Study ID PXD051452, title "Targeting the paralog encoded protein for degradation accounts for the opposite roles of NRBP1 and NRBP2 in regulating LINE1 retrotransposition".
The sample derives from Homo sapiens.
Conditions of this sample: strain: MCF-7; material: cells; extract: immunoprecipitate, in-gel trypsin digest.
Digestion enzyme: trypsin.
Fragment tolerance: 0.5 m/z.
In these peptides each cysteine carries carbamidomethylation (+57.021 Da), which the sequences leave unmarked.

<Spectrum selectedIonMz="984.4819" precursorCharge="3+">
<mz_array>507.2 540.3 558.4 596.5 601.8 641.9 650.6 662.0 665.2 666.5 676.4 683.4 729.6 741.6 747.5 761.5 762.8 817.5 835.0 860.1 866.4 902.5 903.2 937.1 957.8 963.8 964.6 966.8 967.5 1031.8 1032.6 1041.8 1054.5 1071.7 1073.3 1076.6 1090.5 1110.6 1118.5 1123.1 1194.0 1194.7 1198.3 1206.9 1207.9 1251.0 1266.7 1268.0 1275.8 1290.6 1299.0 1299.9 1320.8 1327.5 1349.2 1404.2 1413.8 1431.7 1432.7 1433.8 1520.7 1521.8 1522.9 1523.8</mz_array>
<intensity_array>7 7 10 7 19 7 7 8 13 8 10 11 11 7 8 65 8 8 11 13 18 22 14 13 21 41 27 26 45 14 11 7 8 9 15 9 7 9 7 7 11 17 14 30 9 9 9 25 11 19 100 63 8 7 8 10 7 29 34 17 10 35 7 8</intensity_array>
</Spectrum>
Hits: {"(+26)-SNQPSPAVHSSTVIPTGAYGQVAHSM(ox)ASK": "about even", "(+26)-SNQPSPAVHSSTVIPTGAYGQVAH(ox)SMASK": "less likely"}
The site of the modification is ambiguous.
Peaks accounted for, assuming the first: 1299.0 (y26 2+) | 1206.9 (y24 2+) | 1431.7 (b14) | 866.4 (y26 3+) | 1194.7 (y11) | 1073.3 (y21 2+) | 1031.8 (y10 or b10) | 729.6 (y7-H2O) | 1520.7 (y15) | 676.4 (y6) | 1251.0 (b25 2+) | 747.5 (y7) | 817.5 (y16 2+) | 662.0 (y13 2+) | 540.3 (b5) | 1413.8 (b14-H2O) | 1118.5 (b11)